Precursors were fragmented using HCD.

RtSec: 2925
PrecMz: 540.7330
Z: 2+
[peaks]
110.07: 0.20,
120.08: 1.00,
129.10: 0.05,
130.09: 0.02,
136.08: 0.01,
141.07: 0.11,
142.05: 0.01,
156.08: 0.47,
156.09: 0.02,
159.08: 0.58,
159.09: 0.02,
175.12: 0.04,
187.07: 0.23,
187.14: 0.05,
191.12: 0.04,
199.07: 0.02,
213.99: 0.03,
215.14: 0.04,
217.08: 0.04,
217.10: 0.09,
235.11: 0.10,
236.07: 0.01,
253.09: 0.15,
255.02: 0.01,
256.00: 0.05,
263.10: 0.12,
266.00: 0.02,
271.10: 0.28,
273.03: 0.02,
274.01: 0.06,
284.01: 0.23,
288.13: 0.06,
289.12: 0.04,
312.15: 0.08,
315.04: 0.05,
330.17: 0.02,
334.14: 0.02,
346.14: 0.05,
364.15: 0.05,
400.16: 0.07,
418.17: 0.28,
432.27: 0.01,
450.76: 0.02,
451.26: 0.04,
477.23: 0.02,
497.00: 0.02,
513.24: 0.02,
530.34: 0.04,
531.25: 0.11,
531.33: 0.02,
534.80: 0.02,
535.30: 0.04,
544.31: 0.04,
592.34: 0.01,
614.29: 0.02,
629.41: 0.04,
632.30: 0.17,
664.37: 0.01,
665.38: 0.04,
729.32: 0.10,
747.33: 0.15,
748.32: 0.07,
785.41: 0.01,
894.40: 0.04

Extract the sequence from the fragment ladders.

Taking the precursor at m/z 540.7330 with its charge of 2+, we get a neutral mass of 1079.451 Da.

y-ion series, C-terminus onward, starting at 19.018 (water plus a proton):
y1 156.08: +137.06 = H
y2 271.10: +115.02 = D
y3 418.17: +147.07 = F
y4 531.25: +113.08 = L/I
y5 632.30: +101.05 = T
y6 747.33: +115.03 = D
y7 894.40: +147.07 = F
Step from the last y ion to MH+: 186.06 = a gap (could be A + D, or E + G, in either order)

b ions, from the N-terminus, starting at a proton (1.007):
b(n) 187.07: +186.06 = a gap (could be W, or A + D, or E + G, in either order)
b(n) 334.14: +147.07 = F

What the steps support is <gap 186.06>FDTLFDH; they leave the rest open. L stands for leucine or isoleucine, which have the same mass.

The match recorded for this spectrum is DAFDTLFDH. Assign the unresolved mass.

186.06 = DA (calculated 186.064)
Its calculated mass is 1079.456 Da, and the precursor gives 1079.451.

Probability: 99%
Ion assignments: 110.07: H immonium, 120.08: F immonium, 156.08: y1+, 159.08: a2+, 187.07: b2+, 187.14: int(TL-CO), 199.07: int(DT-H2O), 215.14: int(TL), 217.08: int(DT), 235.11: int(FD-CO), 253.09: y2-H2O+, 263.10: int(FD), 271.10: y2+, 312.15: int(DTL-H2O), 330.17: int(DTL), 334.14: b3+, 346.14: int(FDT-H2O), 364.15: int(FDT), 400.16: y3-H2O+, 418.17: y3+, 477.23: int(FDTL), 513.24: y4-H2O+, 531.25: y4+, 614.29: y5-H2O+, 632.30: y5+, 729.32: y6-H2O+, 747.33: y6+, 894.40: y7+